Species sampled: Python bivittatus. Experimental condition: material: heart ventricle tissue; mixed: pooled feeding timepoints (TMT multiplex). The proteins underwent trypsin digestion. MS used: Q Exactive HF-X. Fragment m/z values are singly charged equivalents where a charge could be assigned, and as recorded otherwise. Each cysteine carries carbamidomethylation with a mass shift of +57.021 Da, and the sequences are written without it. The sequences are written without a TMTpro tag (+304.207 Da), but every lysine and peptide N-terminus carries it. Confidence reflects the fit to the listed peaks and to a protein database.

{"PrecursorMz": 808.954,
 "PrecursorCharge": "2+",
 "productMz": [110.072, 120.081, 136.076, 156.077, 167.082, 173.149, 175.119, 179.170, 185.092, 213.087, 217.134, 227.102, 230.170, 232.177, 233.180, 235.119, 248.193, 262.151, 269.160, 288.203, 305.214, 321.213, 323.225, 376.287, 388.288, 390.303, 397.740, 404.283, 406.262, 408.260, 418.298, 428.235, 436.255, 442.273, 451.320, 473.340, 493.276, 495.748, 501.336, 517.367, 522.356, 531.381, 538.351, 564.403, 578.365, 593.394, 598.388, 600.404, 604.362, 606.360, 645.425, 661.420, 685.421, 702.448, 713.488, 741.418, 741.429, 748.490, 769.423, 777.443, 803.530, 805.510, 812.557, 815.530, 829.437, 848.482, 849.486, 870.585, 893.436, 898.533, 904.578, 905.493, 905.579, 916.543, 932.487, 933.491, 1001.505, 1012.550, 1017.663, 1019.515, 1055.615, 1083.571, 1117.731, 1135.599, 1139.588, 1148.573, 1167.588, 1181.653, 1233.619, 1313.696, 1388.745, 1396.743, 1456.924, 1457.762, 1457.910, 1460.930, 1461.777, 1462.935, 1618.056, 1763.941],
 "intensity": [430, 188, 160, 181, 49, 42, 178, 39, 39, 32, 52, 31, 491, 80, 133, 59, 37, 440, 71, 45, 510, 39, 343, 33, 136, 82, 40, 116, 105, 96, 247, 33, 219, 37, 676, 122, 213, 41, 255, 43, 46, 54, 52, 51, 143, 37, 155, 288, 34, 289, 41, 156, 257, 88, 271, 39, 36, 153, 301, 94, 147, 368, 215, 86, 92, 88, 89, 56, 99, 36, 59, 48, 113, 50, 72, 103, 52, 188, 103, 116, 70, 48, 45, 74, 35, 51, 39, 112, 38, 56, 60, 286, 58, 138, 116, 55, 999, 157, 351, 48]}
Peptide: MGLYYSFK, 0.99
Modified residues: only the fixed ones | Elemental formula: C65[13C]14H119N11[15N]4O18S | Theoretical neutral mass: 1615.8929 Da | Matched intensity: 28% | Protein match: 15-hydroxyprostaglandin dehydrogenase [NAD(+)] (HPGD, A0A9F2QZZ5) | Measured neutral mass: 1615.893 Da | Stretches of unproven order: none
Fragment matches: 120.081 is imm. F, 136.076 is imm. Y, 305.214 is cleaved tag, 408.260 is a1, 436.255 is b1, 451.320 is y1, 493.276 is b2, 578.365 is a3, 598.388 is y2, 606.360 is b3, 685.421 is y3, 741.429 is a4, 769.423 is b4, 848.482 is y4, 849.486 is y4 isotope, 932.487 is b5, 1001.505 is b6-18, 1019.515 is b6, 1148.573 is b7-18, 1181.653 is y7